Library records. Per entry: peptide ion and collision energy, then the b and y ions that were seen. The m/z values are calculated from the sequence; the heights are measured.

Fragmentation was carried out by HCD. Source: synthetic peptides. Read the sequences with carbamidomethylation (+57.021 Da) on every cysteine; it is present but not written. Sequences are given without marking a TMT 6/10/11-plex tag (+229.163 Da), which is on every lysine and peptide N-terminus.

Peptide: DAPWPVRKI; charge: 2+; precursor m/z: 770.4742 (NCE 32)
345.197 11 b1
416.234 9 b2
421.295 1 y5++
489.360 2 y2
562.861 6 y7++
598.379 100 y8++
699.366 4 b4
704.927 3 b8++
841.582 5 y5
1124.714 9 y7
1195.751 8 y8

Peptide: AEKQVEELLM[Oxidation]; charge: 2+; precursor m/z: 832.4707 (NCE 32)
166.053 7 y1
279.137 6 y2
301.207 2 b1
430.250 3 b2
507.821 6 b5++
572.342 18 b6++
636.864 81 b7++
693.406 100 b8++
749.948 68 b9++
787.508 2 b3
915.566 4 b4
1014.635 3 b5
1143.677 5 b6
1272.720 8 b7
1385.804 7 b8
1498.888 2 b9

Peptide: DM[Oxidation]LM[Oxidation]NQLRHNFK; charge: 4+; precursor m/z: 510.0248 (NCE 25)
376.276 33 y1
429.249 8 y8+++
465.777 17 y5++
492.233 33 b2
505.585 25 b10+++
522.319 58 y6++
523.344 25 y2
554.608 8 b11+++
586.349 25 y7++
605.317 50 b3
632.323 8 b8++
643.370 100 y8++
700.852 25 b9++
716.888 17 y9++
752.352 8 b4

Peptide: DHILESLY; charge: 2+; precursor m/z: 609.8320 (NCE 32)
182.081 15 y1
295.165 13 y2
345.197 7 b1
354.716 52 b4++
419.237 82 b5++
462.753 100 b6++
482.256 82 b2
519.295 3 b7++
595.340 90 b3
708.424 38 b4
837.467 34 b5
924.499 25 b6
1037.583 3 b7

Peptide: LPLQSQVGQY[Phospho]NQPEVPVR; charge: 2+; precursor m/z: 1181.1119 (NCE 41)
175.119 36 y1
343.254 100 b1
371.240 57 y3
440.307 12 b2
470.309 51 y4
553.391 13 b3
681.450 15 b4
696.404 36 y6
768.482 8 b5
824.462 9 y7
896.540 15 b6
938.505 8 y8
995.609 6 b7
1180.689 5 b9
1366.615 10 y11

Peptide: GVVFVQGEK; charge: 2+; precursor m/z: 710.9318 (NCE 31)
287.192 23 b1
376.276 66 y1
386.260 92 b2
485.328 99 b3
505.318 11 y2
562.340 70 y3
632.397 90 b4
690.398 85 y4
731.465 76 b5
789.467 65 y5
859.524 47 b6
916.545 11 b7
936.535 100 y6
1035.604 69 y7
1045.588 34 b8
1134.672 9 y8

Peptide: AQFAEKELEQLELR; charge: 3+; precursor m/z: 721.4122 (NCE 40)
175.119 72 y1
288.203 100 y2
301.207 44 b1
417.246 7 y3
429.266 48 b2
530.330 8 y4
567.340 25 b6++
576.334 31 b3
631.861 60 b7++
647.371 22 b4
658.388 28 y5
688.403 29 b8++
693.911 17 y9++
752.924 60 b9++
758.433 5 y10++
776.414 25 b5
787.431 15 y6
793.951 13 y11++
816.953 64 b10++
867.485 13 y12++
873.496 18 b11++
900.515 27 y7
931.515 11 y13++
938.017 20 b12++
994.559 21 b13++
1029.557 19 y8
1386.815 4 y9
1504.841 2 b9
1515.858 4 y10
1586.895 4 y11

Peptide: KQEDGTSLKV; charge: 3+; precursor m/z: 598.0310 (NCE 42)
294.218 13 b1++
294.718 3 y3++
358.247 14 b2++
422.768 19 b3++
475.344 34 y2
480.282 100 b4++
508.792 16 b5++
559.316 25 b6++
587.428 14 b1
588.428 14 y3
602.832 38 b7++
603.332 20 y9++
659.374 13 b8++
675.460 18 y4
715.487 5 b2
776.508 7 y5
833.529 41 y6
844.529 5 b3
948.556 10 y7
959.556 16 b4
1016.578 2 b5
1077.599 5 y8
1117.625 3 b6
1204.657 7 b7
1205.657 10 y9
1317.741 6 b8

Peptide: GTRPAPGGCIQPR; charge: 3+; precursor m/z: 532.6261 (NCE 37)
175.119 28 y1
272.172 22 y2
272.674 32 b3++
287.192 4 b1
356.719 17 b5++
388.239 11 b2
400.230 8 y3
433.756 4 b7++
442.724 51 y8++
462.267 17 b8++
513.314 5 y4
542.282 75 b9++
544.340 7 b3
598.824 38 b10++
655.343 5 y12++
662.853 64 b11++
673.345 5 y5
730.366 17 y6
787.388 47 y7
884.441 100 y8
955.478 9 y9
1052.531 44 y10
1083.557 7 b9
1196.641 5 b10

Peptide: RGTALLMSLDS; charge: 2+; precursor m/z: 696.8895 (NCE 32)
221.077 9 y2
334.161 1 y3
364.734 5 b5++
386.271 1 b1
421.193 2 y4
421.276 15 b6++
486.797 22 b7++
530.313 44 b8++
544.340 1 b3
552.233 1 y5
586.855 16 b9++
615.378 2 b4
644.368 100 b10++
728.462 5 b5
841.546 10 b6
972.586 7 b7
1059.618 6 b8
1172.702 2 b9

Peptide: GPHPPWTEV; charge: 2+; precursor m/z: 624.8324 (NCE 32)
287.192 5 b1
309.682 6 b4++
348.177 1 y3
358.208 1 b5++
384.244 2 b2
451.248 14 b6++
501.772 6 b7++
521.303 100 b3
566.293 16 b8++
618.356 5 b4
631.309 5 y5
728.361 46 y6
901.488 1 b6

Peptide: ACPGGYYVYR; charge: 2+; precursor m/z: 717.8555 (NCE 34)
175.119 88 y1
301.207 75 b1
338.182 13 y2
437.251 12 y3
461.238 80 b2
487.740 6 y8++
600.314 6 y4
672.334 32 b5
835.397 63 b6
877.420 14 y7
974.473 100 y8
998.460 68 b7
1097.529 42 b8
1134.504 46 y9
1260.592 26 b9

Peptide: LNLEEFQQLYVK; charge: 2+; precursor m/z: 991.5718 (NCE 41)
343.254 63 b1
376.276 91 y1
457.297 100 b2
475.344 46 y2
570.381 44 b3
638.407 45 y3
699.424 76 b4
751.492 21 y4
828.466 92 b5
879.550 10 y5
975.535 37 b6
1007.609 6 y6
1103.593 35 b7
1154.677 5 y7
1231.652 26 b8
1283.720 2 y8
1344.736 6 b9
1412.762 2 y9
1507.799 3 b10

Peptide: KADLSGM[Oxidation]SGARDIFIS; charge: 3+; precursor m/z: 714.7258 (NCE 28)
219.134 11 y2
387.250 100 b3++
487.308 11 b5++
962.522 33 b14++